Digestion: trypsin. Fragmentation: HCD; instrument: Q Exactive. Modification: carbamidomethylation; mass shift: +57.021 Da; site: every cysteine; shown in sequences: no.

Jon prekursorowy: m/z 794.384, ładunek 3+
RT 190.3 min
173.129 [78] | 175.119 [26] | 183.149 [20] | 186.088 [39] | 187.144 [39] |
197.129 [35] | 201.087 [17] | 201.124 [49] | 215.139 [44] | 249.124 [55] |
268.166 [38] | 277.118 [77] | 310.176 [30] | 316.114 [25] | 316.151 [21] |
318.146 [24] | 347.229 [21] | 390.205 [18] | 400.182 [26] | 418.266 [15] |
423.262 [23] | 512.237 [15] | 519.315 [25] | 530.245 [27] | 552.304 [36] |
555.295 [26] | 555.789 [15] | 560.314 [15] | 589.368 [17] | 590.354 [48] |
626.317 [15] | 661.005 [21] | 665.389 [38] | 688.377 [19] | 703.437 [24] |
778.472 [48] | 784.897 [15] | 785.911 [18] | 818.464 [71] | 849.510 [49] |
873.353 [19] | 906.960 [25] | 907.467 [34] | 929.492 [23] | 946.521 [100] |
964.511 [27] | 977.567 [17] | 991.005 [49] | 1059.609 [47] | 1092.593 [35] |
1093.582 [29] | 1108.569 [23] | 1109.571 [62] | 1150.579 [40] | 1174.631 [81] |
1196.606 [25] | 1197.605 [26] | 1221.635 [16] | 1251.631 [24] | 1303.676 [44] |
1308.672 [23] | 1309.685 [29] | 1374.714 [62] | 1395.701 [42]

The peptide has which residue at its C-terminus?
Lysine (K).

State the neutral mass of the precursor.
Using (m/z − 1.00728) × 3, the mass is 2380.130 Da.

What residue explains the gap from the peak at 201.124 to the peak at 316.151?
Measured gap 115.027 versus residue mass 115.027: a match to aspartate (D).

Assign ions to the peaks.
y2	310.176
y3	423.262
y4	552.304
y5	665.389
y6	778.472
y7	849.510
y8	977.567
y9	1092.593
y10	1221.635
y11	1308.672
y12	1395.701
b2	201.124
b3	316.151
b9	873.353
a2	173.129
y11 isotope	1309.685

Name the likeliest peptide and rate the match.
SIDAANDEGISSEDQALLELYK
Confidence: 99%
Another precursor seems to contribute: LTAEDLQDIATASLK, 2+, precursor 794.93. Ions: b2 215.139, y3 347.229, y4 418.266, y5 519.315, b5 530.245, y6 590.354, y7 703.437, y8 818.464, y9 946.521, y10 1059.609, y11 1174.631, y12 1303.676, y13 1374.714